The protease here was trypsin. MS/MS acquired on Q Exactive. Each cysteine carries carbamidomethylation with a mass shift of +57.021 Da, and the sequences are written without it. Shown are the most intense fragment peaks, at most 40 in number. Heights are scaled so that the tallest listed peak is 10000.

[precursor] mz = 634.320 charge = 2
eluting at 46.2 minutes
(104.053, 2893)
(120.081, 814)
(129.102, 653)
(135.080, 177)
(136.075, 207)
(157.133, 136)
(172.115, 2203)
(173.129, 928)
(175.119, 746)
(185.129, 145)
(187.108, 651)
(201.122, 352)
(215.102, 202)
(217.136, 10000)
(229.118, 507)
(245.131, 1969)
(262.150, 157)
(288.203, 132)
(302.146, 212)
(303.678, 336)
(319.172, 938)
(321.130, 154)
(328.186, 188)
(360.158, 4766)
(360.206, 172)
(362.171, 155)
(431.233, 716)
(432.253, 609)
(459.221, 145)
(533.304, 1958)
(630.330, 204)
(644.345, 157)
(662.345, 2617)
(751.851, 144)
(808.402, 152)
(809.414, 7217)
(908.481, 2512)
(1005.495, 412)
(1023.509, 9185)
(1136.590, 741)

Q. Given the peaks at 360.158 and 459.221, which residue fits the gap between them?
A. Observed 99.063, residue mass 99.068, matched to valine (V).

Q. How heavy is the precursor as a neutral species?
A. 1266.625 Da, from (m/z − 1.00728) × 2.

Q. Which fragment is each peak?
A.
* 175.119 = y1
* 262.150 = y2
* 319.172 = y3
* 432.253 = y4
* 533.304 = y5
* 662.345 = y6
* 809.414 = y7
* 908.481 = y8
* 1023.509 = y9
* 1136.590 = y10
* 245.131 = b2
* 360.158 = b3
* 459.221 = b4
* 302.146 = y3-NH3
* 1005.495 = y9-H2O
* 217.136 = a2
* 431.233 = a4
* 187.108 = int. DV-CO
* 201.122 = int. ID-CO
* 215.102 = int. DV
* 229.118 = int. ID
* 328.186 = int. IDV
* 362.171 = int. DVF
* 104.053 = immonium M
* 120.081 = immonium F

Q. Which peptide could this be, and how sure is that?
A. MIDVFQ(+0.98)TIGSR (very strong, 99%)

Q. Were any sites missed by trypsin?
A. None were missed.

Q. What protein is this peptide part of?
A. Uncharacterized protein (WS90_12290, A0A124RS64, Burkholderia cepacia), residues 1 to 11; the same sequence is also encoded elsewhere (other genes: 5).

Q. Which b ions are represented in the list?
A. b2, b3 and b4.

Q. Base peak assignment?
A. Assignment for m/z 217.136: a2, i.e. the first 2 residues (MI), charge 1+, minus CO.